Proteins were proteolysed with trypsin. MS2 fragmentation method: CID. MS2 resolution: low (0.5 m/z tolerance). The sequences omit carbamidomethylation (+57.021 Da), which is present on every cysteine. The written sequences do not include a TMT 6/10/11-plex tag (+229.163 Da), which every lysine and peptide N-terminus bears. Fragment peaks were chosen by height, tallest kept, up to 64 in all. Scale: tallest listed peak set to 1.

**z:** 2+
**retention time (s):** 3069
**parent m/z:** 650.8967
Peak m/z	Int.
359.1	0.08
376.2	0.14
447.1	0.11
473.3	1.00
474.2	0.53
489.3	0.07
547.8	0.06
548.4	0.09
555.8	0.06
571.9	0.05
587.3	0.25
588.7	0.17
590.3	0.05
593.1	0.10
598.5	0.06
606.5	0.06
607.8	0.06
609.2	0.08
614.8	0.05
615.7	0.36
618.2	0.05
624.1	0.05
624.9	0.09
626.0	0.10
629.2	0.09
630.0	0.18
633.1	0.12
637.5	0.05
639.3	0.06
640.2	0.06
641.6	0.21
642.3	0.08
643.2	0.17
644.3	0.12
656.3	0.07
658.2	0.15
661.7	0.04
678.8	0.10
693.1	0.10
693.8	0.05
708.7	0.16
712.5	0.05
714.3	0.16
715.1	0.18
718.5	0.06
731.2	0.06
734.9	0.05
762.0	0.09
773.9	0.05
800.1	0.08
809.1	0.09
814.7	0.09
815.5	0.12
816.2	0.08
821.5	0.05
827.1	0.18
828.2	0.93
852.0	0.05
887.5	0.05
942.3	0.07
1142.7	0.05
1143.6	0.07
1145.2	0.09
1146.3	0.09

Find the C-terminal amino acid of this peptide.
K (lysine).

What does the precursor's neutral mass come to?
With 1.00728 as the proton mass, (m/z − 1.00728) × 2 = 1299.779 Da.

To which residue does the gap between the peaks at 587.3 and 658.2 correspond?
The gap comes to 70.9. The residue that fits is alanine (A), residue mass 71.0.

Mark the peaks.
376.2 (y1+), 473.3 (y2+), 643.2 (y4+), 714.3 (y5+), 827.1 (y6+), 359.1 (b1+), 587.3 (b3+), 658.2 (b4+), 715.1 (b5+), 828.2 (b6+), 640.2 (b4-H2O+), 641.6 (p-H2O++)

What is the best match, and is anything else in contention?
EDLAGIPK
Confidence in the match: high
Other candidates: -

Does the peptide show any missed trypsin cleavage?
No missed sites.

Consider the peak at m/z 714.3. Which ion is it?
Ion y5+ is the peak at m/z 714.3: the last 5 residues (AGIPK), charge 1+.

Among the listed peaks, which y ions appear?
y1, y2, y4, y5 and y6.

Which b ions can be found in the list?
b1, b3, b4, b5 and b6.